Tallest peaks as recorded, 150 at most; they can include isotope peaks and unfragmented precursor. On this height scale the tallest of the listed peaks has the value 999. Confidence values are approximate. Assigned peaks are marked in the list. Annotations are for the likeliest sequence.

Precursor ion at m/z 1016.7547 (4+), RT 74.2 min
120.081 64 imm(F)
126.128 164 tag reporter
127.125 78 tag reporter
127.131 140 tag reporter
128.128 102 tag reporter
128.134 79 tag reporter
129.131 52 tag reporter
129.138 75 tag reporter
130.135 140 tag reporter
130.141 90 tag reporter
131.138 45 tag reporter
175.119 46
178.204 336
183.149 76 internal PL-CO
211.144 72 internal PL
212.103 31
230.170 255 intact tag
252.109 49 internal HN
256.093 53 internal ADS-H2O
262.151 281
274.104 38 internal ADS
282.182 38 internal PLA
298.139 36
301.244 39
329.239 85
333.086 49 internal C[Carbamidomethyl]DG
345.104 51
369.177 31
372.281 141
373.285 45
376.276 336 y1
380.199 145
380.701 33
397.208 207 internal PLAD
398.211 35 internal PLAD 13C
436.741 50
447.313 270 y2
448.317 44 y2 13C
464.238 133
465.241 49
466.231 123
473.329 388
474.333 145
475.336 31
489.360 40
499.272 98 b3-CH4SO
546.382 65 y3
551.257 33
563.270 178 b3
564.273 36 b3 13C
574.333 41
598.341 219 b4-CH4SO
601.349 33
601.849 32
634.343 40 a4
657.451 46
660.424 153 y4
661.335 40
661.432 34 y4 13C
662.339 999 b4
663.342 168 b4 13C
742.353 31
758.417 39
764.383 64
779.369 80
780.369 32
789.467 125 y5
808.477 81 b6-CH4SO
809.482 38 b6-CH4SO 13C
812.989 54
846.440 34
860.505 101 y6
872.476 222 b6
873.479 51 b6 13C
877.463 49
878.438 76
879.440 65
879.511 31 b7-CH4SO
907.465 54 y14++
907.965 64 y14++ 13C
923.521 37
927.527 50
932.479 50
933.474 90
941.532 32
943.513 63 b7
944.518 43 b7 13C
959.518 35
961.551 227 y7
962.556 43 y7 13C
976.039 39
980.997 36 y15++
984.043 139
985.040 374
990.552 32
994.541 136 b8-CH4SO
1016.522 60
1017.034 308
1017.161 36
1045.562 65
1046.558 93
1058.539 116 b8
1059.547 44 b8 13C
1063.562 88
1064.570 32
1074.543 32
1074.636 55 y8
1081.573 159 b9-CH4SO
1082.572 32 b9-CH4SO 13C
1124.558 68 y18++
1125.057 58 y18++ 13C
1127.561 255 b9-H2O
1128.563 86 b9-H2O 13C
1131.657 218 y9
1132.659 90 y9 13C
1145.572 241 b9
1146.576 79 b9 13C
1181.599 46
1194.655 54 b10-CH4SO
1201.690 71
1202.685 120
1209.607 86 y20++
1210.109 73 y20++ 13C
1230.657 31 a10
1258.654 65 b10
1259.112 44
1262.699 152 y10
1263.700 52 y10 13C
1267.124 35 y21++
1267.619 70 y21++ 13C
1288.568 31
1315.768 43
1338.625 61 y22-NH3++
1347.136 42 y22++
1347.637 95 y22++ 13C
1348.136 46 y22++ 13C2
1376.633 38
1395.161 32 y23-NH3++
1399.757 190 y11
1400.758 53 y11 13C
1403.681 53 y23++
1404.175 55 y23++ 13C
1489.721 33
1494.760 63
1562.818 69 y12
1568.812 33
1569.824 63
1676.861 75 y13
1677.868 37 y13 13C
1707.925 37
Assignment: [TMT6plex]-M[Oxidation]GEVPLADSILC[Carbamidomethyl]DGLTDAFHNYHMGITAENVAK[TMT6plex] - 99%
Mods: a TMT 6/10/11-plex tag on the N-terminus, oxidation on M1, carbamidomethylation on C12 and a TMT 6/10/11-plex tag on K33
Precursor error: +0.0 ppm
Matched intensity: 63%
Cleavages seen: 26 of 32
From protein: Acetyl-CoA acetyltransferase, cytosolic (Acat2, Q8CAY6)
Location: 137-169
Taxon: Mus musculus
Stretches of unproven order: M1-E3, P5-L6, G14-L15, T16-A18

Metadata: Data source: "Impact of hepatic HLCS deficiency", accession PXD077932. Material from Mus musculus was analysed. The sample: run type: fraction series; material: liver; genotype: Hlcs floxed; time: 24 h fasted; tmt mix: eGFP-injected control and iCre-injected Hlcs liver knockout; fraction: 4. Proteins were cut into peptides with trypsin. Data were collected with HCD fragmentation on Orbitrap Fusion Lumos.